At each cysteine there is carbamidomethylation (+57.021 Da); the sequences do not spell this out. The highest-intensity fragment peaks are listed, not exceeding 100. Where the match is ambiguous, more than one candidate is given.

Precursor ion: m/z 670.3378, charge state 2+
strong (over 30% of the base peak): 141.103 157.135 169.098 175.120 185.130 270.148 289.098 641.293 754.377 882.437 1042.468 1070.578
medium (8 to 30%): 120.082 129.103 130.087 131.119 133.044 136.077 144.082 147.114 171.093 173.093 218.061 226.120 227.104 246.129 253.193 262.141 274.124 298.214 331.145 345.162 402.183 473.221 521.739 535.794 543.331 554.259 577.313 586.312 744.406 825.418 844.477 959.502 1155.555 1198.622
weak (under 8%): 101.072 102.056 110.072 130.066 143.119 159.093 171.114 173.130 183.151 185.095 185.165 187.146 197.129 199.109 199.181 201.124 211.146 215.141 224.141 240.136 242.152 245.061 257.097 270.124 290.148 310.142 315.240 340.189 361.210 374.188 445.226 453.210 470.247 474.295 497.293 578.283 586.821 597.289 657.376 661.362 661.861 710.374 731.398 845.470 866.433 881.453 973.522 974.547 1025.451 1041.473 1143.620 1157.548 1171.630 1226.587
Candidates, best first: {"IAICGAISTYN(+0.98)R": "fairly high"}
Chemical formula: C57H94N16O19S; Error: +0.6 ppm; Share of listed intensity explained: 46%; Backbone bonds with an ion: 11 of 11; Organism: Homo sapiens; Neutral mass: 1338.661 Da; Order not shown by the fragments: none
Ion assignments:
175.120: y1
290.148: y2
453.210: y3
554.259: y4
641.293: y5
754.377: y6
825.418: y7
882.437: y8
1042.468: y9
521.739: y9²⁺
1155.555: y10
578.283: y10²⁺
1226.587: y11
185.130: b2
298.214: b3
1025.451: y9-NH3
157.135: a2
242.152: int(GAI)
289.098: int(CGA)
331.145: int(ICG)
345.162: int(AIC)
402.183: int(AICG)
133.044: imm(C(cam))
136.077: imm(Y)

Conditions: Organism(s): Homo sapiens. Cleavage enzyme: trypsin. Fragmentation type: HCD.